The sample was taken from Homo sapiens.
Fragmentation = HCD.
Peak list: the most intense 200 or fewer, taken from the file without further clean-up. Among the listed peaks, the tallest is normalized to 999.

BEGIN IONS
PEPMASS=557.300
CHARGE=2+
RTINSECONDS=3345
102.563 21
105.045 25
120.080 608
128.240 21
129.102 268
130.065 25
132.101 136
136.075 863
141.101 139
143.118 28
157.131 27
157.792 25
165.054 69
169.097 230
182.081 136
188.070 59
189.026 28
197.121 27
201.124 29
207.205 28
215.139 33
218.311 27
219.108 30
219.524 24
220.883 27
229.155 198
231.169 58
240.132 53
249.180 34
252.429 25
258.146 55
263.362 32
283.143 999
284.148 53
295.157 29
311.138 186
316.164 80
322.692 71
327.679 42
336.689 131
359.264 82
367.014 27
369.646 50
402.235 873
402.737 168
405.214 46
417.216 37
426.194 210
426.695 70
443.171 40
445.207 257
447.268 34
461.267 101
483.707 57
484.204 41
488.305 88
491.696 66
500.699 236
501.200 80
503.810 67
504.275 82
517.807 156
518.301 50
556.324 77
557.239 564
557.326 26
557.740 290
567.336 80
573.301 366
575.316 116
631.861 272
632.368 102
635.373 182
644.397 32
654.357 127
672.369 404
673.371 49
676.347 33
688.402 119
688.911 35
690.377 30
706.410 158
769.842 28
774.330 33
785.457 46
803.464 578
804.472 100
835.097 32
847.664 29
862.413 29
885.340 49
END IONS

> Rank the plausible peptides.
{"YFPAFEKVL": "99%"}

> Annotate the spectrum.
a(2) at 283.143, y(7)++ at 402.235, immonium Y at 136.075, immonium F at 120.080, y(7) at 803.464, int(PAFEKV) at 672.369, int(PAFEK) at 573.301, int(PAFE) at 445.207, int(PA) at 169.097, b(2) at 311.138, y(5) at 635.373, y(7)++ 13C at 402.737, y(6) at 706.410, int(PA-CO) at 141.101, y(1) at 132.101, y(6)-H2O at 688.402, y(7) 13C at 804.472, y(4) at 488.305, y(3) at 359.264, int(FPA) at 316.164, y(2) at 231.169, int(EK) at 258.146, int(EK-H2O) at 240.132, a(2) 13C at 284.148, int(PAFEKV) 13C at 673.371, int(FEK) at 405.214, y(7)-H2O at 785.457

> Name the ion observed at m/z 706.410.
For m/z 706.410, the assignment is y(6): the last 6 residues (AFEKVL), charge 1+.